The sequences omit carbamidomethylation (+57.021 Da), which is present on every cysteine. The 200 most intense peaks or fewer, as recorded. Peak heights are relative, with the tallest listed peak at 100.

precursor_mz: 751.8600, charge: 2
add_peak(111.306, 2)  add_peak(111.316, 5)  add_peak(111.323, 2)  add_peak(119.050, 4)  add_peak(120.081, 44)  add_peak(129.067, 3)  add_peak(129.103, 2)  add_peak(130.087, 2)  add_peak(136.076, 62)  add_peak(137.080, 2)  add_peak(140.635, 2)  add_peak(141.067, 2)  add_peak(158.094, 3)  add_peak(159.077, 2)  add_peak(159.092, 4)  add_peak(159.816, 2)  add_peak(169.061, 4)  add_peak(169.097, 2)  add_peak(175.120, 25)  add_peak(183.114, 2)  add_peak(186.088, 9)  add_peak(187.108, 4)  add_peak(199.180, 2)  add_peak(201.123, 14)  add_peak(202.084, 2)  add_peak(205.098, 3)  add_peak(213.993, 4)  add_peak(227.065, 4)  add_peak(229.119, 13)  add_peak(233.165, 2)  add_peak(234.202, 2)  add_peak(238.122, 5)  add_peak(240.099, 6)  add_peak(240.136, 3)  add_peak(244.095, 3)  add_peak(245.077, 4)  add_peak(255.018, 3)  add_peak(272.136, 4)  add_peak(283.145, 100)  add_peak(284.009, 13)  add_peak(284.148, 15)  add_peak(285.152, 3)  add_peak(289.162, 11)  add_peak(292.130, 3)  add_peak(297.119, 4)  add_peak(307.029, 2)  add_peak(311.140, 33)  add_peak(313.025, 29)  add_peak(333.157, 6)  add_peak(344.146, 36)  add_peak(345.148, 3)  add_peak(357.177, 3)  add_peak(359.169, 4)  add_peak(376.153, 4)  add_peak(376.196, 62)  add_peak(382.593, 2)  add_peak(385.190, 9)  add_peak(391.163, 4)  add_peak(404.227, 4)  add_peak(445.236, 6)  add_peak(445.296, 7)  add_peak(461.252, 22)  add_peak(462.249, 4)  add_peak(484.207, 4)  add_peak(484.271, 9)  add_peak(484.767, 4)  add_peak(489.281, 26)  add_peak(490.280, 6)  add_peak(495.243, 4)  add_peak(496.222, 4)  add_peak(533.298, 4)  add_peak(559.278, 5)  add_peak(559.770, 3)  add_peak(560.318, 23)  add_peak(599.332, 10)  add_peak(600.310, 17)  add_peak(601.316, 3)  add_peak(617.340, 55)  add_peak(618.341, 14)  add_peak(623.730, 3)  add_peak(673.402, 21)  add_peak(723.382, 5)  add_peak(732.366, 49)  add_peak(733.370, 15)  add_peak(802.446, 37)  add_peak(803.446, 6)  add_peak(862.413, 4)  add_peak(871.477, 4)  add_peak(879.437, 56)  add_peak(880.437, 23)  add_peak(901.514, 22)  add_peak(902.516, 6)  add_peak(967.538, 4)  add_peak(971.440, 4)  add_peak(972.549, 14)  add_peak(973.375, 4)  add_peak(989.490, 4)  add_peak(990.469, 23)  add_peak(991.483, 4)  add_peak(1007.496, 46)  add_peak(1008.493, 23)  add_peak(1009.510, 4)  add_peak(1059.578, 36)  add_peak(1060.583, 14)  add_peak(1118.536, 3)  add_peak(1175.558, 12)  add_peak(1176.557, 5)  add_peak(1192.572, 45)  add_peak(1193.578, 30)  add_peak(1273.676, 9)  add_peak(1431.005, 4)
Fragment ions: 175.120 (y(1)) | 289.162 (y(2)) | 376.196 (y(3)) | 489.281 (y(4)) | 617.340 (y(5)) | 732.366 (y(6)) | 879.437 (y(7)) | 1007.496 (y(8)) | 1192.572 (y(10)) | 311.140 (b(2)) | 496.222 (b(4)) | 158.094 (y(1)-NH3) | 272.136 (y(2)-NH3) | 359.169 (y(3)-NH3) | 599.332 (y(5)-H2O) | 600.310 (y(5)-NH3) | 862.413 (y(7)-NH3) | 989.490 (y(8)-H2O) | 990.469 (y(8)-NH3) | 495.243 (y(8)-H2O++) | 1118.536 (y(9)-NH3) | 559.278 (y(9)-H2O++) | 559.770 (y(9)-NH3++) | 1175.558 (y(10)-NH3) | 283.145 (a(2)) | 183.114 (int(IS-H2O)) | 186.088 (int(GQ)) | 201.123 (int(IS)) | 202.084 (int(SN)) | 205.098 (int(FG)) | 244.095 (int(DQ)) | 333.157 (int(FGQ)) | 357.177 (int(DQI)) | 391.163 (int(QFD)) | 120.081 (Imm-F) | 136.076 (Imm-Y) | 137.080 (Imm-Y M+1) | 284.148 (a(2) M+1) | 285.152 (a(2) M+2) | 490.280 (y(4) M+1) | 601.316 (y(5)-NH3 M+1) | 618.341 (y(5) M+1) | 733.370 (y(6) M+1) | 880.437 (y(7) M+1) | 1008.493 (y(8) M+1) | 1176.557 (y(10)-NH3 M+1) | 1193.578 (y(10) M+1)
Candidates, best first: {"YFGQQFDQISNR": 0.99}
Elemental formula: C67H95N19O21
Theoretical neutral mass: 1501.6950 Da
Species: Homo sapiens
Precursor neutral mass: 1501.705 Da
Residues the ladder does not order: Y1-F2, G3-Q4

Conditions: This sample is of Homo sapiens origin. The method of fragmentation was HCD.